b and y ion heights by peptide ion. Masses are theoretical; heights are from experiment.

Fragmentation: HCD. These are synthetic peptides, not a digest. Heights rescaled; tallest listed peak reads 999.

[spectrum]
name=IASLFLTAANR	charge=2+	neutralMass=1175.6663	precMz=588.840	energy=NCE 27
m/z (Th)  int       label
175.119   158       y1
185.128   503       b2
272.160   338       b3
289.162   87        y2
360.199   170       y3
385.245   73        b4
431.236   357       y4
532.284   831       y5
645.368   748       y6
792.436   999       y7
905.520   223       y8
992.552   702       y9
1063.589  243       y10

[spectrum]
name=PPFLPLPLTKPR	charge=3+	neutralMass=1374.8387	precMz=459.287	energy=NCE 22
m/z (Th)  int       label
251.161   65        y4 2+
272.172   93        y2
342.181   15        b3
356.229   999       y6 2+
400.267   87        y3
455.265   535       b4
461.298   141       y8 2+
501.314   572       y4
517.840   66        y9 2+
552.318   63        b5
591.374   100       y10 2+
614.398   221       y5
639.900   376       y11 2+
665.402   920       b6
711.451   523       y6
875.539   60        b8
921.588   68        y8
976.587   23        b9

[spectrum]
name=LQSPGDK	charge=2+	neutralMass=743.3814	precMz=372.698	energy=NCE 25
m/z (Th)  int       label
147.113   142       y1
208.611   26        y4 2+
242.150   351       b2
262.140   47        y2
316.156   33        y6 2+
319.161   79        y3
329.182   58        b3
416.214   329       y4
503.246   999       y5
631.305   247       y6

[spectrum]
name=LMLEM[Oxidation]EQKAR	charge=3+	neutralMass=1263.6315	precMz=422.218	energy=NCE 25
m/z (Th)  int       label
175.119   29        y1
245.132   104       b2
246.156   23        y2
251.658   4         y4 2+
358.216   2         b3
374.251   22        y3
389.697   93        y6 2+
454.219   155       y7 2+
487.258   1         b4
502.310   29        y4
510.249   1         b8 2+
510.761   999       y8 2+
576.281   453       y9 2+
631.352   32        y5
778.388   39        y6
907.430   25        y7
1020.514  3         y8

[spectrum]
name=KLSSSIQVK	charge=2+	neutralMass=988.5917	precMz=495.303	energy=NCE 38
m/z (Th)  int       label
147.113   413       y1
242.186   137       b2
246.181   267       y2
329.218   28        b3
374.240   267       y3
487.324   91        y4
574.356   128       y5
616.366   172       b6
661.388   156       y6
744.425   133       b7
748.420   999       y7
843.493   67        b8
861.504   432       y8